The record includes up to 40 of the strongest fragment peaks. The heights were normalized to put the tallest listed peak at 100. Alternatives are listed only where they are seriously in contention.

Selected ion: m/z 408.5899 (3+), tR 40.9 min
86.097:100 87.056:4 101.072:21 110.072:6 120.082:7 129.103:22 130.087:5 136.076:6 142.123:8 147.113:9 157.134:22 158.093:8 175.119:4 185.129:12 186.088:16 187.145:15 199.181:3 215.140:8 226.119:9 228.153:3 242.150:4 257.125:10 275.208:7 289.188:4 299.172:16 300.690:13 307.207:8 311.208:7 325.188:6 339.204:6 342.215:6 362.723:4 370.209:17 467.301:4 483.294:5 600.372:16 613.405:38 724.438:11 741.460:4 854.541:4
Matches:
1. LANAIQPGAIKK: 99%
Modifications: none | Elemental formula: C55H98N16O15 | Mass error: +6.6 ppm | Bonds covered: 7 of 11 | Order not shown by the fragments: L1-A2, P7-I10
Annotation:
86.097 100 imm L/I
87.056 4 imm N
101.072 21 imm Q
110.072 6 ?
120.082 7 ?
129.103 22 y1-18
130.087 5 y1-17
136.076 6 ?
142.123 8 ?
147.113 9 y1
157.134 22 a2
158.093 8 internal AN-28
175.119 4 ?
185.129 12 b2
186.088 16 internal AN
187.145 15 ?
199.181 3 ?
215.140 8 ?
226.119 9 internal QP
228.153 3 ?
242.150 4 internal IQ
257.125 10 internal ANA
275.208 7 y2
289.188 4 ?
299.172 16 b3
300.690 13 ?
307.207 8 y6^2
311.208 7 ?
325.188 6 ?
339.204 6 internal IQP
342.215 6 a4
362.723 4 y7-17^2
370.209 17 b4
467.301 4 internal PGAIK
483.294 5 b5
600.372 16 ?
613.405 38 y6
724.438 11 y7-17
741.460 4 y7
854.541 4 y8

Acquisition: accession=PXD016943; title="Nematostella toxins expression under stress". The sample derives from Nematostella vectensis. The enzyme used for digestion was trypsin. Spectra were recorded on Q Exactive using HCD fragmentation.